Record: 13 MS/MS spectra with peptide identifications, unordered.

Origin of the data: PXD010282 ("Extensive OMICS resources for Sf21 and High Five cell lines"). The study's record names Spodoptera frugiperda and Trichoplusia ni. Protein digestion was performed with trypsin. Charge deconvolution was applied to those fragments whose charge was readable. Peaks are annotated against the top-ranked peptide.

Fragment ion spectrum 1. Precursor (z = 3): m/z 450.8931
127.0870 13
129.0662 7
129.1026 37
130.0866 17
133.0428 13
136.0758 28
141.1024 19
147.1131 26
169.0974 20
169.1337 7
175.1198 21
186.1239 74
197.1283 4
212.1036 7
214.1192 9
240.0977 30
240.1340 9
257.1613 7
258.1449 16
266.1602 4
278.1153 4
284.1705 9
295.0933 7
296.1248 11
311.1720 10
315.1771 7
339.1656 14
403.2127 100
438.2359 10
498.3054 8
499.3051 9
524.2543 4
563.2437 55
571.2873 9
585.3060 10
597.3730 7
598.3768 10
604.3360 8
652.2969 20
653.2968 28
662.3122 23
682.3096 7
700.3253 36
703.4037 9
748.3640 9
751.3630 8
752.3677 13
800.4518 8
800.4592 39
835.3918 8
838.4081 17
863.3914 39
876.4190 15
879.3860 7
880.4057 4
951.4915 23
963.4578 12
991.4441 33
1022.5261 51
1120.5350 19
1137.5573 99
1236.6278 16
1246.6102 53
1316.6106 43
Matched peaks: {"147.11": "y1", "438.24": "y3", "682.31": "y5", "838.41": "y6", "951.49": "y7", "1022.53": "y8", "1137.56": "y9", "1236.63": "y10", "214.12": "b2", "129.10": "y1-H2O", "130.09": "y1-NH3", "257.16": "y2-H2O", "258.14": "y2-NH3", "1120.54": "y9-NH3", "186.12": "a2", "136.08": "Y immonium"}
Candidates: {"NVDALRDEYQK": "99%"}
Modifications: none
Theoretical neutral mass: 1349.6575 Da
Order not fixed by the main ion series: D7-E8, Y9-Q10

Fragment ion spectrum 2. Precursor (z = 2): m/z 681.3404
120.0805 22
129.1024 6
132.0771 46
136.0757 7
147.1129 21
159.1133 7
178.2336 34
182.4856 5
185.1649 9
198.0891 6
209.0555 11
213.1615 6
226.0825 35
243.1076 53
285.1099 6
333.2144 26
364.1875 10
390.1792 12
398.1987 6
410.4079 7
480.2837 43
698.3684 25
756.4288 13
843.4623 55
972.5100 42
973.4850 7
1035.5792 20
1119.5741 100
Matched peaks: {"147.11": "y1", "333.21": "y3", "480.28": "y4", "756.43": "y6", "843.46": "y7", "972.51": "y8", "1119.57": "y9", "243.11": "b2", "390.18": "b3", "129.10": "y1-H2O", "226.08": "b2-NH3", "364.19": "internal SYI", "120.08": "F immonium", "136.08": "Y immonium"}
Candidates: {"NQFESYIFSVK": "99%"}
Modifications: none
Theoretical neutral mass: 1360.6663 Da
Order not fixed by the main ion series: N1-Q2, Y6-I7, S9-V10

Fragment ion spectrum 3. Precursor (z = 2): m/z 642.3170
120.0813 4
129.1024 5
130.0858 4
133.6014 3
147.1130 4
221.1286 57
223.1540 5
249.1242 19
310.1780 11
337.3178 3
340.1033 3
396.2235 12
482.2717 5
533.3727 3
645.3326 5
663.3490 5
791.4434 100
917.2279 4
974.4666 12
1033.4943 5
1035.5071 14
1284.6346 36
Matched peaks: {"147.11": "y1", "310.18": "y2", "791.44": "y6", "396.22": "y6++", "1035.51": "y8", "249.12": "b2", "974.47": "b8", "129.10": "y1-H2O", "130.09": "y1-NH3", "221.13": "a2", "482.27": "internal PRVE", "645.33": "internal PRVEY", "120.08": "F immonium"}
Candidates: {"TFEDPRVEYK": "90%"}
Modifications: none
Theoretical neutral mass: 1282.6194 Da
Order not fixed by the main ion series: T1-F2, E3-D4, P5-E8

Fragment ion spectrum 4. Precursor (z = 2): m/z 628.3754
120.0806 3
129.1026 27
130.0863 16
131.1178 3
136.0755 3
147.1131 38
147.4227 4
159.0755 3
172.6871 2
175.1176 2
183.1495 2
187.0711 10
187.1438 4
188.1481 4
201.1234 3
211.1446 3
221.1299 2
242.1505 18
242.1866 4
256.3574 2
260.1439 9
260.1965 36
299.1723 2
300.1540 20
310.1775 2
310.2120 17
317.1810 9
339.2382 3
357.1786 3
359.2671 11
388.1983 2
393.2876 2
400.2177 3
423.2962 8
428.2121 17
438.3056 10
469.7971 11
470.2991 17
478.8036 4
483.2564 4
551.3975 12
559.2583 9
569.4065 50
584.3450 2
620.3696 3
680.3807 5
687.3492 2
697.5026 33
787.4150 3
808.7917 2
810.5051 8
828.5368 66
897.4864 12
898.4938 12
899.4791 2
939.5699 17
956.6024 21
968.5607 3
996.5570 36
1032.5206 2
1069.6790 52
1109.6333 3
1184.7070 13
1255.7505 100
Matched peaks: {"147.11": "y1", "260.20": "y2", "359.27": "y3", "569.41": "y5", "697.50": "y6", "828.54": "y7", "956.60": "y8", "478.80": "y8++", "1069.68": "y9", "1184.71": "y10", "187.07": "b2", "300.15": "b3", "428.21": "b4", "559.26": "b5", "687.35": "b6", "897.49": "b8", "996.56": "b9", "1109.63": "b10", "129.10": "y1-H2O", "130.09": "y1-NH3", "242.19": "y2-H2O", "939.57": "y8-NH3", "584.35": "y10-NH3++", "159.08": "a2", "400.22": "a4", "968.56": "a9", "1255.75": "precursor", "183.15": "internal PI-CO", "211.14": "internal PI", "242.15": "internal LQ", "260.14": "internal MK", "310.21": "internal PIV", "339.24": "internal KPI", "357.18": "internal DLQ", "388.20": "internal QMK", "423.30": "internal PIVL", "438.31": "internal KPIV", "898.49": "b8 iso1"}
Candidates: {"ADLQMKPIVLK": "99%"}
Modifications: none
Theoretical neutral mass: 1254.7370 Da
Order not fixed by the main ion series: P7-I8

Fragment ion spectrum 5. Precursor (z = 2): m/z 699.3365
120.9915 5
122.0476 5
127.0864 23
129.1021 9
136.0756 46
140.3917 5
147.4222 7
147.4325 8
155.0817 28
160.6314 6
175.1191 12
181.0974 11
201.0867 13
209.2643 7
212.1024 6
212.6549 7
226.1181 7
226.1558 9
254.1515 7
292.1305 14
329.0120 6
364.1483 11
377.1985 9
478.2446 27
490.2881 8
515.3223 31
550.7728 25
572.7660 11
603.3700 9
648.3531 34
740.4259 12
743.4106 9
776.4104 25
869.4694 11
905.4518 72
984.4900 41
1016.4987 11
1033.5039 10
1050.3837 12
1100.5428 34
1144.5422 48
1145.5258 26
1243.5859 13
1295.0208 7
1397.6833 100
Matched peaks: {"175.12": "y1", "377.20": "y3", "490.29": "y4", "603.37": "y5", "740.43": "y6", "869.47": "y7", "984.49": "y8", "1144.54": "y9", "572.77": "y9++", "1243.59": "y10", "155.08": "b2", "254.15": "b3", "127.09": "a2", "226.16": "a3"}
Candidates: {"GPVC(+57.02)DEHLLAMR": "99%"}
Modifications: carbamidomethylation on C4
Theoretical neutral mass: 1396.6591 Da
Order not fixed by the main ion series: G1-P2, A10-M11

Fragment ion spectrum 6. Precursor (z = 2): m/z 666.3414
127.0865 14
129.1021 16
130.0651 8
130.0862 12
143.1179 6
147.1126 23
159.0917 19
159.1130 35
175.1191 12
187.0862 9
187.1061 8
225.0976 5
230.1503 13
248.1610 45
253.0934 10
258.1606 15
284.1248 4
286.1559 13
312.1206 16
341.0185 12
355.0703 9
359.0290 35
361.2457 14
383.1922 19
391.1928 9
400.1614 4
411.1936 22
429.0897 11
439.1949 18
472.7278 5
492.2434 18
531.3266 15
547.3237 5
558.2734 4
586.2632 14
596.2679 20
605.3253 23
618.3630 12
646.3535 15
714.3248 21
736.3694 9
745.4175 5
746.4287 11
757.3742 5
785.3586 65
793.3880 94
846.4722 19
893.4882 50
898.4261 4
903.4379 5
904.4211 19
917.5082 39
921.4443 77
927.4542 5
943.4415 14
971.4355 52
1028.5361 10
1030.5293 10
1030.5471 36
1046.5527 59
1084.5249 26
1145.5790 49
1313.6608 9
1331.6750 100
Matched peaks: {"147.11": "y1", "248.16": "y2", "361.25": "y3", "547.32": "y4", "618.36": "y5", "746.43": "y6", "893.49": "y7", "1030.55": "y8", "1145.58": "y9", "187.11": "b2", "439.19": "b4", "586.26": "b5", "714.32": "b6", "785.36": "b7", "971.44": "b8", "1084.52": "b9", "129.10": "y1-H2O", "130.09": "y1-NH3", "230.15": "y2-H2O", "284.12": "b3-H2O", "159.11": "a2", "943.44": "a8", "1331.68": "precursor", "400.16": "internal DHF", "159.09": "W immonium"}
Candidates: {"SVDHFQAWLTK": "99%"}
Modifications: none
Theoretical neutral mass: 1330.6670 Da
Order not fixed by the main ion series: S1-V2

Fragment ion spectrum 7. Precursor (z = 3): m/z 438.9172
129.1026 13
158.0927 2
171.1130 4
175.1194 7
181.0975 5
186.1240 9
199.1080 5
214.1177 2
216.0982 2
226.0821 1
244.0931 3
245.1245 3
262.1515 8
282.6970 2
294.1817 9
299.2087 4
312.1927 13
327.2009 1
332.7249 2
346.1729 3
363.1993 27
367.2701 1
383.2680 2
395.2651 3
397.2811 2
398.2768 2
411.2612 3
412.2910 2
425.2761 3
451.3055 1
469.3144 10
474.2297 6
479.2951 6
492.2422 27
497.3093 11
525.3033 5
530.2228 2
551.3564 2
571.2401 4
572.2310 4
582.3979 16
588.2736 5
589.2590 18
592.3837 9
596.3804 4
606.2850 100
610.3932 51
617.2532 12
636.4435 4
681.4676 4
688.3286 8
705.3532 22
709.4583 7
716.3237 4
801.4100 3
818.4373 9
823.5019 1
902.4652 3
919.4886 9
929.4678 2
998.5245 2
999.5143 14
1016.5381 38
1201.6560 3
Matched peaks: {"175.12": "y1", "262.15": "y2", "363.20": "y3", "492.24": "y4", "606.29": "y5", "705.35": "y6", "818.44": "y7", "919.49": "y8", "1016.54": "y9", "1201.66": "y11", "171.11": "b2", "299.21": "b3", "497.31": "b5", "610.39": "b6", "709.46": "b7", "823.50": "b8", "158.09": "y1-NH3", "245.12": "y2-NH3", "346.17": "y3-NH3", "474.23": "y4-H2O", "588.27": "y5-H2O", "589.26": "y5-NH3", "688.33": "y6-NH3", "801.41": "y7-NH3", "902.47": "y8-NH3", "998.52": "y9-H2O", "999.51": "y9-NH3", "479.30": "b5-H2O", "592.38": "b6-H2O", "469.31": "a5", "582.40": "a6", "681.47": "a7", "181.10": "internal PT-H2O", "186.12": "internal GK", "199.11": "internal PT", "214.12": "internal VN", "216.10": "internal NE-CO", "226.08": "internal NE-H2O", "244.09": "internal NE", "294.18": "internal PTL-H2O", "312.19": "internal PTL", "327.20": "internal KPT", "411.26": "internal PTLV", "525.30": "internal PTLVN"}
Candidates: {"IGKPTLVNETSR": "99%"}
Modifications: none
Theoretical neutral mass: 1313.7303 Da
Order not fixed by the main ion series: none

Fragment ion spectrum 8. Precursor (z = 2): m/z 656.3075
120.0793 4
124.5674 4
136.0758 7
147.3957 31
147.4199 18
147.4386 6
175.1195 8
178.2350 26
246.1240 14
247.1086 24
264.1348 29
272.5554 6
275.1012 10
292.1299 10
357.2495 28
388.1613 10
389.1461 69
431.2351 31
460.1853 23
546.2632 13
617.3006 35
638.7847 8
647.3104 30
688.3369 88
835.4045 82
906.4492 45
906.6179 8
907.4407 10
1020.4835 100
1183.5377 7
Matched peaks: {"175.12": "y1", "431.24": "y3", "546.26": "y4", "617.30": "y5", "688.34": "y6", "835.40": "y7", "906.45": "y8", "1020.48": "y9", "1183.54": "y10", "292.13": "b2", "275.10": "b2-NH3", "388.16": "b3-H2O", "389.15": "b3-NH3", "460.19": "b4-NH3", "264.13": "a2", "647.31": "precursor-H2O++", "120.08": "F immonium", "136.08": "Y immonium"}
Candidates: {"QYNAFAADQQR": "99%"}
Modifications: none
Theoretical neutral mass: 1310.6004 Da
Order not fixed by the main ion series: none

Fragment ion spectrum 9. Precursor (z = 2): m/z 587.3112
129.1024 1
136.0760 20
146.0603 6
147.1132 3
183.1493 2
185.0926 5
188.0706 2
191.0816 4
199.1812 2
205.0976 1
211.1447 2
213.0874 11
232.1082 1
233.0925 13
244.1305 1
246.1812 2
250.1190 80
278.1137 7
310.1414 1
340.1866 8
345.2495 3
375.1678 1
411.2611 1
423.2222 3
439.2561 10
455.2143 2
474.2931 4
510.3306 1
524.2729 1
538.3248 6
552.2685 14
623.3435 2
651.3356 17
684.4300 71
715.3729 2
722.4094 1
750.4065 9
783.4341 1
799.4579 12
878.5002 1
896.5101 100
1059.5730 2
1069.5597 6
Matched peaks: {"147.11": "y1", "246.18": "y2", "345.25": "y3", "474.29": "y4", "684.43": "y6", "799.46": "y7", "896.51": "y8", "1059.57": "y9", "278.11": "b2", "375.17": "b3", "129.10": "y1-H2O", "878.50": "y8-H2O", "250.12": "a2", "183.15": "internal PL-CO", "185.09": "internal PD-CO", "211.14": "internal PL", "213.09": "internal PD", "310.14": "internal PDP", "340.19": "internal PLE", "423.22": "internal PDPL", "439.26": "internal PLEV", "455.21": "internal DPLE", "538.32": "internal PLEVV", "552.27": "internal PDPLE", "651.34": "internal PDPLEV", "136.08": "Y immonium"}
Candidates: {"NYPDPLEVVK": "99%"}
Modifications: none
Theoretical neutral mass: 1172.6077 Da
Order not fixed by the main ion series: P5-L6

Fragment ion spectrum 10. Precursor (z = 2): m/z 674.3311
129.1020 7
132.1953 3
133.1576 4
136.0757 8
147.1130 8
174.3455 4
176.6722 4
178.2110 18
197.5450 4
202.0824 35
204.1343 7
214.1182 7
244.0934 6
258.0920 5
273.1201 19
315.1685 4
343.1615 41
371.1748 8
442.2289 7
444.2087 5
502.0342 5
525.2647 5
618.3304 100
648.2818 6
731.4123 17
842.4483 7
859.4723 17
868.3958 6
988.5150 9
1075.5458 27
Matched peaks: {"147.11": "y1", "618.33": "y5", "731.41": "y6", "859.47": "y7", "988.52": "y8", "1075.55": "y9", "202.08": "b2", "273.12": "b3", "129.10": "y1-H2O", "842.45": "y7-NH3", "258.09": "internal PC(+57.02)", "371.17": "internal LPC(+57.02)"}
Candidates: {"SNASEQLPC(+57.02)ITK": "99%"}
Modifications: carbamidomethylation on C9
Theoretical neutral mass: 1346.6500 Da
Order not fixed by the main ion series: S1-N2, P8-T11

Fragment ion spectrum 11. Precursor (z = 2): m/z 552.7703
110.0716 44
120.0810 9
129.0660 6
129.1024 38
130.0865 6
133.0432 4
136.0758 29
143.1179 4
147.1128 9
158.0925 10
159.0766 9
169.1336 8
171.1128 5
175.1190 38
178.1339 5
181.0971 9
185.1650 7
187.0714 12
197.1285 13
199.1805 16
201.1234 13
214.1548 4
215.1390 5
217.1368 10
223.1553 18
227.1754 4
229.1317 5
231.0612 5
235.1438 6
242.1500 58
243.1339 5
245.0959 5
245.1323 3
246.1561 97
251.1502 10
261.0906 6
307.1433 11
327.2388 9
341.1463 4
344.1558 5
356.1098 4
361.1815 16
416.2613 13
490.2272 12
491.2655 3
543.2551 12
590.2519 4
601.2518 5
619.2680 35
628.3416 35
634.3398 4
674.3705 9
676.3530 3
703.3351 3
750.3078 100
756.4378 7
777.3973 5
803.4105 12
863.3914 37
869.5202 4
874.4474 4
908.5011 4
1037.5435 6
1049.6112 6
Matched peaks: {"175.12": "y1", "246.16": "y2", "361.18": "y3", "490.23": "y4", "619.27": "y5", "750.31": "y6", "863.39": "y7", "129.07": "b2", "242.15": "b3", "158.09": "y1-NH3", "229.13": "y2-NH3", "344.16": "y3-NH3", "601.25": "y5-H2O", "214.15": "a3", "143.12": "internal GL-CO", "159.08": "internal DA-CO", "171.11": "internal GL", "187.07": "internal DA", "199.18": "internal LI-CO", "217.14": "internal IM-CO", "227.18": "internal LI", "245.13": "internal IM", "261.09": "internal ME"}
Candidates: {"AGLIMEEDAR": "99%"}
Modifications: none
Theoretical neutral mass: 1103.5281 Da
Order not fixed by the main ion series: A1-G2

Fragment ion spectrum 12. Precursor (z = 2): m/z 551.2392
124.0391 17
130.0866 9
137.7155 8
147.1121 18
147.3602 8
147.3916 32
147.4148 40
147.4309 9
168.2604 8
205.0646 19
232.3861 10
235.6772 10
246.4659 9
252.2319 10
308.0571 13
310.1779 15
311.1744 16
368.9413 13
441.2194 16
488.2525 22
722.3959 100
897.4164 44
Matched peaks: {"147.11": "y1", "310.18": "y2", "441.22": "y3", "897.42": "y7", "205.06": "b2", "130.09": "y1-NH3"}
Candidates: {"GM(+15.99)NQDVMYK": "99%"}
Modifications: oxidation on M2
Theoretical neutral mass: 1100.4631 Da
Order not fixed by the main ion series: G1-M2, N3-V6

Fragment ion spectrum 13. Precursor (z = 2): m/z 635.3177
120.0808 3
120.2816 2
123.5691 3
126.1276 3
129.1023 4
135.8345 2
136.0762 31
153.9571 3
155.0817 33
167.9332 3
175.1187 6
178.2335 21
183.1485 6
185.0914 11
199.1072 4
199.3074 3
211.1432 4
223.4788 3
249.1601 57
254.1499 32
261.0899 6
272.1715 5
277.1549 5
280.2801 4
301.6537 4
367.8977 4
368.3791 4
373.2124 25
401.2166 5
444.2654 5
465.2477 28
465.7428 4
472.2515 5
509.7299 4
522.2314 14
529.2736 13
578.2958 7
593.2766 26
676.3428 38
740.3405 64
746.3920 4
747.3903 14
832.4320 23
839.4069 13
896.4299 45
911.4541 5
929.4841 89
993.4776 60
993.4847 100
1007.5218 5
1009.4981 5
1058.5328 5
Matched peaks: {"175.12": "y1", "522.23": "y4", "593.28": "y5", "740.34": "y6", "839.41": "y7", "896.43": "y8", "993.48": "y9", "277.15": "b2", "529.27": "y5-CH4SO", "676.34": "y6-CH4SO", "832.43": "y8-CH4SO", "929.48": "y9-CH4SO", "249.16": "a2", "155.08": "internal PG", "183.15": "internal IP-CO", "211.14": "internal IP", "254.15": "internal PGV", "401.22": "internal PGVF", "120.08": "F immonium", "136.08": "Y immonium"}
Candidates: {"YIPGVFAEAM(+15.99)R": "99%"}
Modifications: oxidation on M10
Theoretical neutral mass: 1268.6223 Da
Order not fixed by the main ion series: Y1-I2, E8-M10